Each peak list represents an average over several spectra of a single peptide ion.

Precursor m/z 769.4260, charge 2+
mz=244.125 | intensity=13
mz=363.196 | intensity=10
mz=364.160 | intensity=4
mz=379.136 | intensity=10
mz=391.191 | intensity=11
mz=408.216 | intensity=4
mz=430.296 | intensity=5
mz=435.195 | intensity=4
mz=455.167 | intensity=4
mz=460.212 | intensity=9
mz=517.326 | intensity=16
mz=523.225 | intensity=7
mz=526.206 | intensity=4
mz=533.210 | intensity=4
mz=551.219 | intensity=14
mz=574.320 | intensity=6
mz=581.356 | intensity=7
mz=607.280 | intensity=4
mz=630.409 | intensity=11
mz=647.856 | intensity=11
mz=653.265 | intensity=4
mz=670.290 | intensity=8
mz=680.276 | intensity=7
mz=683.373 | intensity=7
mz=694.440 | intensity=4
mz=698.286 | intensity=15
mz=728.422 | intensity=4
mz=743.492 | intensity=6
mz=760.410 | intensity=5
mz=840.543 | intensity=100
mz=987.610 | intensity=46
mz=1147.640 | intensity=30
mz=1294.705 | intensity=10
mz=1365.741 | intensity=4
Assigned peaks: 430.296: y(4) | 517.326: y(5) +S | 630.409: y(6) +I | 743.492: y(7) +I | 840.543: y(8) +P | 987.610: y(9) +F | 1147.640: y(10) +C(+57.02) | 574.320: y(10)^2 | 1294.705: y(11) +F | 647.856: y(11)^2 | 1365.741: y(12) +A | 683.373: y(12)^2 | 244.125: b(3) +TAA | 391.191: b(4) +F | 551.219: b(5) +C(+57.02) | 698.286: b(6) +F | 533.210: b(5)-H2O | 680.276: b(6)-H2O | 363.196: a(4) | 523.225: a(5) | 670.290: a(6) | 760.410: precursor-H2O^2 | 379.136: int. AFC(+57.02) | 455.167: int. FC(+57.02)F | 526.206: int. AFC(+57.02)F | 581.356: int. PIISGI
Best match: TAAFC(+57.02)FPIISGILK
Confidence: firm
Competing matches: none
Mods: carbamidomethylation on C5
Monoisotopic mass: 1536.8374 Da
Share of listed intensity explained: 91%

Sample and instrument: The sample originates from Zea mays. The fragments were produced by CID.